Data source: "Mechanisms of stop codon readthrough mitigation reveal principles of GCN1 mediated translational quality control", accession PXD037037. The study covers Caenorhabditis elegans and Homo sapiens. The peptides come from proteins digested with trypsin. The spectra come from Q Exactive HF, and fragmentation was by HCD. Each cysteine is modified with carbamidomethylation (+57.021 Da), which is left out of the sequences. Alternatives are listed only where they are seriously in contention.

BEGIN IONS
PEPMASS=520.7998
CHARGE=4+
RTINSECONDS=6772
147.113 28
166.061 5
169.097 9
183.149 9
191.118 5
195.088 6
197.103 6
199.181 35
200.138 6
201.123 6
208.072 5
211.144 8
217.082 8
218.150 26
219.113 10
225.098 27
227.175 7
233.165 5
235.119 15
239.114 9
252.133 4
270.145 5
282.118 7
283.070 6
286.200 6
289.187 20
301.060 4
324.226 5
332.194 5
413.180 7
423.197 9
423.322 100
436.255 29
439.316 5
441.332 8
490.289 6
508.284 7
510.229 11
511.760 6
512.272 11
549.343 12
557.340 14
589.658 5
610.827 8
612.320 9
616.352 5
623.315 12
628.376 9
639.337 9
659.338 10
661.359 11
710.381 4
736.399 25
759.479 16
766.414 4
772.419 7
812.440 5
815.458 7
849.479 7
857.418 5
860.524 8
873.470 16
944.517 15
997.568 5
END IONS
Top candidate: LISHGIDIPHHTPLIFAAK
Reliability: 0.99
Molecular formula: C98H154N26O24
Calculated monoisotopic mass: 2079.1629 Da
Precursor mass error: +3.4 ppm
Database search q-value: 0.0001
Taxon: Caenorhabditis elegans
Neutral mass: 2079.170 Da
Peaks accounted for:
* 147.113 = y1
* 199.181 = a2
* 200.138 = y2-H2O
* 201.123 = y2-NH3
* 218.150 = y2
* 227.175 = b2
* 282.118 = internal-SHG
* 289.187 = y3
* 324.226 = internal-PLI
* 332.194 = internal-IFA
* 423.197 = internal-HGID
* 436.255 = y4
* 490.289 = y9-H2O^2+
* 508.284 = b5
* 549.343 = y5
* 589.658 = y16^3+
* 610.827 = b11^2+
* 616.352 = y11^2+
* 661.359 = b12^2+
* 736.399 = b7
* 759.479 = y7
* 766.414 = b14^2+
* 815.458 = y15^2+
* 849.479 = b8
* 860.524 = y8
* 997.568 = y9